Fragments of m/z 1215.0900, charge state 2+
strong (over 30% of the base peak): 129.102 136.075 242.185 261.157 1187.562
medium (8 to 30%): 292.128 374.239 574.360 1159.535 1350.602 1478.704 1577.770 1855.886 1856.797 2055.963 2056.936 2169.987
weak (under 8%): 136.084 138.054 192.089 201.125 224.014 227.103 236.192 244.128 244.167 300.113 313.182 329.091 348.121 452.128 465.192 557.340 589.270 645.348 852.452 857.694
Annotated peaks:
261.157: y(2)
374.239: y(3)
574.360: y(5)
852.452: y(7)
300.113: b(2)
1187.562: b(10)
1350.602: b(11)
1478.704: b(12)
1577.770: b(13)
2055.963: b(17)
244.128: y(2)-NH3
557.340: y(5)-NH3
136.075: Y immonium
Putative peptide: C(+39.99)RAPEVSQYIYQVYDSILKN [35%]

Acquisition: Sampled organism(s): Rattus norvegicus. Protein cleavage by trypsin. Instrument of acquisition: Q Exactive.